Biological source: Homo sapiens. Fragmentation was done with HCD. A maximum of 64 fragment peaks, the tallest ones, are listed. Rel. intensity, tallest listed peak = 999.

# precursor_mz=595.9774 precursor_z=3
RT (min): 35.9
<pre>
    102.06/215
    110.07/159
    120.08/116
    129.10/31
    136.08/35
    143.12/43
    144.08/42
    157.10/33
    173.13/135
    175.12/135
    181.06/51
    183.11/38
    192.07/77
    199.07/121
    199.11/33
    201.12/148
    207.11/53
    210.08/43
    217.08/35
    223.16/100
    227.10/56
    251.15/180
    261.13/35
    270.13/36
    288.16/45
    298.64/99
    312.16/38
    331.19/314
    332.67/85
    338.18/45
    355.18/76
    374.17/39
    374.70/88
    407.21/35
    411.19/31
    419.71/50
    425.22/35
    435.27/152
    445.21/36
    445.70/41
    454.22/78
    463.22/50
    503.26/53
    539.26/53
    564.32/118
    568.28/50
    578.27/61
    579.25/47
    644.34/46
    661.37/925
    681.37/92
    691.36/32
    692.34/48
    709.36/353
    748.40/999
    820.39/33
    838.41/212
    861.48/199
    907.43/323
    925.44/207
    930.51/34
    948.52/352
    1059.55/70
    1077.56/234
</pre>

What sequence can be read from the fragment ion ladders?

The precursor m/z of 595.9774 at charge 3+ translates to a neutral mass of 1784.910 Da.

y ions, from the C-terminus, starting at water plus a proton (19.018):
y1 175.12: +156.10 = R
y3 435.27: +260.15 = maybe F + L/I; order not shown
y4 564.32: +129.05 = E
y5 661.37: +97.05 = P
y6 748.40: +87.03 = S
y7 861.48: +113.08 = L/I
y8 948.52: +87.04 = S
y9 1077.56: +129.04 = E
How far from the last y ion to MH+? 708.36 = an unread stretch

b series, N-terminal end first, starting from the mass of a proton (1.007):
b2 251.15: +250.14 = maybe H + L/I; order not shown
b3 338.18: +87.03 = S
b4 425.22: +87.04 = S
b5 539.26: +114.04 = N
b7 709.36: +170.10 = maybe A + V, or G + L/I; order not shown
b8 838.41: +129.05 = E
b9 925.44: +87.03 = S

That gives <gap 250.14>SSN<gap 170.10>ESLSPE<gap 260.15>R; these steps do not settle the rest. L stands for leucine or isoleucine, which have the same mass.

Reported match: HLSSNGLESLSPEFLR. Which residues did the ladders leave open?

The gap of 250.14 is HL, calculated 250.143.
The gap of 170.10 is GL, calculated 170.106.
The gap of 260.15 is FL, calculated 260.152.
Its calculated mass is 1784.906 Da, and the precursor gives 1784.910.

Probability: 99%
Interpreted peaks:
imm. E: 102.06
imm. H: 110.07
imm. F: 120.08
int. LS-CO: 173.13
y1: 175.12
int. LS-H2O: 183.11
int. ES-H2O: 199.07
int. PE-CO: 199.11
int. LS: 201.12
int. ES: 217.08
a2: 223.16
int. PE: 227.10
b2: 251.15
b5-H2O++: 261.13
b5++: 270.13
int. LSS: 288.16
b6++: 298.64
y5++: 331.19
b3: 338.18
b7++: 355.18
int. PEF: 374.17
y6++: 374.70
b4-H2O: 407.21
b8-NH3++: 411.19
b8++: 419.71
b4: 425.22
y3: 435.27
b9-H2O++: 454.22
b9++: 463.22
b5: 539.26
y4: 564.32
b6-H2O: 578.27
b6-NH3: 579.25
y5-NH3: 644.34
y5: 661.37
a7: 681.37
b7-H2O: 691.36
b7-NH3: 692.34
b7: 709.36
y6: 748.40
b8-H2O: 820.39
b8: 838.41
y7: 861.48
b9-H2O: 907.43
b9: 925.44
y8-H2O: 930.51
y8: 948.52
y9-H2O: 1059.55
y9: 1077.56